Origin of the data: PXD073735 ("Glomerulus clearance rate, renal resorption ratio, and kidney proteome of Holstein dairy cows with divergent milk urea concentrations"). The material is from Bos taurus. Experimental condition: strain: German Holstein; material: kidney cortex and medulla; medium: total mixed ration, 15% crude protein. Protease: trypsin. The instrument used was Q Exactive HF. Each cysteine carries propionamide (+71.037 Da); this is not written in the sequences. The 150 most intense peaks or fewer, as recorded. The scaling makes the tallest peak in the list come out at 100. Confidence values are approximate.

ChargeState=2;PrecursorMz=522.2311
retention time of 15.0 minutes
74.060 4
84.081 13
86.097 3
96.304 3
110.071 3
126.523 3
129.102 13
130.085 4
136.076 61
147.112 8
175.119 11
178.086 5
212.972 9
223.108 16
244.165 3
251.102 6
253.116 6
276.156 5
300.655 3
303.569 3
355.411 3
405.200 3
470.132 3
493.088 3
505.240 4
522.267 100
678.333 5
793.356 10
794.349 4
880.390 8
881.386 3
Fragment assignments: 147.112 y1 +K, 276.156 y2 +E, 405.200 y3 +E, 678.333 y6 +SSV, 793.356 y7 +D, 880.390 y8 +S, 251.102 b2 +YS, 129.102 y1-18, 130.085 y1-17, 223.108 a2, 84.081 K-17 immonium, 136.076 Y immonium, 881.386 y8+i
ID: YSDSSVEEK
Chance of being right: 0.99
PTMs: none | Formula: C43H66N10O20 | Calculated mass: 1042.4455 Da | Error: +2.1 ppm | Share of listed intensity explained: 47% | Bond coverage: 6 of 8 | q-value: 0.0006 | Source protein: Rho guanine nucleotide exchange factor 16 (ARHGEF16, A0AAF6DLE6) | Location: 5-13 | Observed mass: 1042.448 Da | Order not fixed by the main ion series: S4-V6